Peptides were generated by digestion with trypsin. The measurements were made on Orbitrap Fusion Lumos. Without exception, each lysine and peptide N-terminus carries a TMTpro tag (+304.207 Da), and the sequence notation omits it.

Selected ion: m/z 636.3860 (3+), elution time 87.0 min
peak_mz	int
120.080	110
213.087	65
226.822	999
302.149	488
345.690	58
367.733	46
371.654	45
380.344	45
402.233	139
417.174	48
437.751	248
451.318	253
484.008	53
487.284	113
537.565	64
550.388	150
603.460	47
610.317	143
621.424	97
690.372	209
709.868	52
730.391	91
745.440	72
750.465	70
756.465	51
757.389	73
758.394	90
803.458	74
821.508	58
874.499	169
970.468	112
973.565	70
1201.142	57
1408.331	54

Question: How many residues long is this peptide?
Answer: 13 residues long.

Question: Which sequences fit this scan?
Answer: NAEALAVIAEAVK
Match confidence: 99%

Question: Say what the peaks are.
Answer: 451.32 (y1+); 690.37 (b4+); 874.50 (b6+); 550.39 (y2+); 621.42 (y3+); 803.46 (b5+); 973.57 (b7+); 750.47 (y4+); 821.51 (y5+)

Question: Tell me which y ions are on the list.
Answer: y1, y2, y3, y4 and y5.